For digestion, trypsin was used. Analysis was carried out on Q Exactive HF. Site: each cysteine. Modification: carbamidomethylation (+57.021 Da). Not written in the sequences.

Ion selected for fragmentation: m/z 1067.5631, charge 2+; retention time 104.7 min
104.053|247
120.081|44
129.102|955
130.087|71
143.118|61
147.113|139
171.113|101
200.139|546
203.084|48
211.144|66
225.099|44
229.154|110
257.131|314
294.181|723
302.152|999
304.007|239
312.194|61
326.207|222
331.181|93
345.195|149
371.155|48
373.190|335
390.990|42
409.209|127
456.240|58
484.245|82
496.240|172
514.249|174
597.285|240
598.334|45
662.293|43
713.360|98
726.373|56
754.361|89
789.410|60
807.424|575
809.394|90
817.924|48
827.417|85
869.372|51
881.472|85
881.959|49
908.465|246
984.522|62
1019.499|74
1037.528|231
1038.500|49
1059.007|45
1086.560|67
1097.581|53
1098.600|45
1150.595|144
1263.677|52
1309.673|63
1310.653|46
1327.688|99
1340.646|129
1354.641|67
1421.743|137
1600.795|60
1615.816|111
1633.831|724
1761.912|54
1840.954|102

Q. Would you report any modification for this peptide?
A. Yes, report deamidation on N18.

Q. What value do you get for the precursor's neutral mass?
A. 2133.112 Da, from (m/z − 1.00728) × 2.

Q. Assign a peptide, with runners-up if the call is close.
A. GLMAKPDGTIIETPITSN[Deamidated]FK
Probability correct: 0.99
Alternative assignments: nothing close

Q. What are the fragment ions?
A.
104.053 → M immonium
120.081 → F immonium
129.102 → y1-H2O+
130.087 → y1-NH3+
143.118 → a2+
147.113 → y1+
171.113 → b2+
200.139 → internal AK
203.084 → internal MA
211.144 → internal PI
294.181 → y2+
302.152 → b3+
312.194 → internal TPI
331.181 → internal MAK
345.195 → a4+
371.155 → internal PDGT
373.190 → b4+
409.209 → y3+
484.245 → b10-NH3++
496.240 → y4+
514.249 → internal PITSN[Deamidated]
597.285 → y5+
598.334 → b6+
713.360 → b7+
789.410 → y7-H2O+
807.424 → y7+
881.472 → y16++
908.465 → y8+
984.522 → b10+
1019.499 → y9-H2O+
1037.528 → y9+
1097.581 → b11+
1150.595 → y10+
1263.677 → y11+
1309.673 → b13-H2O+
1310.653 → b13-NH3+
1327.688 → b13+
1421.743 → y13+
1615.816 → y15-H2O+
1633.831 → y15+
1761.912 → y16+
1840.954 → b18+

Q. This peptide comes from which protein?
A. Multifunctional fusion protein (rpoB, A0ABN0B7Z4), residues 2110 to 2129.

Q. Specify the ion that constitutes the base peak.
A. The peak at m/z 302.152 comes from b3+, that is, the first 3 residues (GLM), charge 1+.

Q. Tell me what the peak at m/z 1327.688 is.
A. That's b13+ at m/z 1327.688, in other words the first 13 residues (GLMAKPDGTIIET), charge 1+.

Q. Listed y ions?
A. y1, y2, y3, y4, y5, y7, y8, y9, y10, y11, y13, y15 and y16.